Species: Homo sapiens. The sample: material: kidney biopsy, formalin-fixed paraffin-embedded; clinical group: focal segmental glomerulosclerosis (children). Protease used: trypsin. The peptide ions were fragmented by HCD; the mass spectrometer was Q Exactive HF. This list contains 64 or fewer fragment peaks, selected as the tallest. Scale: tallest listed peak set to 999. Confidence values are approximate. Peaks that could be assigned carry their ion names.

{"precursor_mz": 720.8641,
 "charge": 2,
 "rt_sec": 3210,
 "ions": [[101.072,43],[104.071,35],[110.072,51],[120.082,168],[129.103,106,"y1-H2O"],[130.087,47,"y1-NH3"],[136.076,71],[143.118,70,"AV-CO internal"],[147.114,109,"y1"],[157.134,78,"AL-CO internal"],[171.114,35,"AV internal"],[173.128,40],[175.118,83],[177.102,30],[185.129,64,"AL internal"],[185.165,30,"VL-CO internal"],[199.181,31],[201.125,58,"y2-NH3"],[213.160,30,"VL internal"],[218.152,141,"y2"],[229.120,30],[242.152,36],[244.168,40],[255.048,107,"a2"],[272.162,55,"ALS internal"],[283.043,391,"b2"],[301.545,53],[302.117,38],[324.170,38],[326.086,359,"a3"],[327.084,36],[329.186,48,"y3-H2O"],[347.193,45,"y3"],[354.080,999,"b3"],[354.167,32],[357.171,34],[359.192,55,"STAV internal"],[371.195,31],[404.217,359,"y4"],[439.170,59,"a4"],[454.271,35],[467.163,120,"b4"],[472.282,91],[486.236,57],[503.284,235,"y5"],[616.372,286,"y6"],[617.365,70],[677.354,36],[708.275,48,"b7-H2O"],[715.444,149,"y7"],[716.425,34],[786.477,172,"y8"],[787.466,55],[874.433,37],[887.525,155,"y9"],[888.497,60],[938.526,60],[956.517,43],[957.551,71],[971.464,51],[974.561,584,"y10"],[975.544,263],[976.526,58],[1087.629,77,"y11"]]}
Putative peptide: C[+47.9847]MALSTAVLVGEAK (90%)
Precursor error: +9.5 ppm
Intensity explained: 72%
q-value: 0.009
Source protein: Methylmalonate-semialdehyde/malonate-semialdehyde dehydrogenase [acylating], mitochondrial (ALDH6A1, Q02252)
Species: Homo sapiens
Residues whose order the peaks leave open: C1-M2